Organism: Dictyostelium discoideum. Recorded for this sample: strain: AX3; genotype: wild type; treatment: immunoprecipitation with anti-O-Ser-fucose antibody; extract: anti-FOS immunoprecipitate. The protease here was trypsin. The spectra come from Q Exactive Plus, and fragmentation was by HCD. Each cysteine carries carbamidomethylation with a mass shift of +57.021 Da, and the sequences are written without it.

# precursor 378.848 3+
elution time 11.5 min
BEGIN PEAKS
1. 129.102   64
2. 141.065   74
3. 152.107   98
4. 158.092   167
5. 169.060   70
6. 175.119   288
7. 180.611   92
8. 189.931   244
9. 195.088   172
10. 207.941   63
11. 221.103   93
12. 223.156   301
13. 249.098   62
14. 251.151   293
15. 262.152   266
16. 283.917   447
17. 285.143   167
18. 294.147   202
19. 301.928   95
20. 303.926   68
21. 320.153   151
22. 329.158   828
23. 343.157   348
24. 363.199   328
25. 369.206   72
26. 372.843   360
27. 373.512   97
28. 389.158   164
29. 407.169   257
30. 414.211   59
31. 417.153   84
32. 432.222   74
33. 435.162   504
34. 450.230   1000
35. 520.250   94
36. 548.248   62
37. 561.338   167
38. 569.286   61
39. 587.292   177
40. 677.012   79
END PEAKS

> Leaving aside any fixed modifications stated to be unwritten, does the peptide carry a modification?
Yes (cyclisation to pyroglutamate on the N-terminus).

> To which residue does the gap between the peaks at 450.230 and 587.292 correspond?
Subtraction gives 137.062, which matches the residue mass of histidine (H) (137.059).

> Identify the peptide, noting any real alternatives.
#1 [-17.0265]-QGEHLHSTSR, probability 99%

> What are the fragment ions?
mz,ion
175.119,y1
262.152,y2
363.199,y3
450.230,y4
587.292,y5
294.147,y5^2
169.060,b2
435.162,b4
548.248,b5
343.157,b6^2
158.092,y1-NH3
432.222,y4-H2O
569.286,y5-H2O
285.143,y5-H2O^2
417.153,b4-H2O
141.065,a2
407.169,a4
520.250,a5
372.843,parent-H2O^3
223.156,HL-CO internal
251.151,HL internal

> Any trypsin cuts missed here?
No missed cleavages.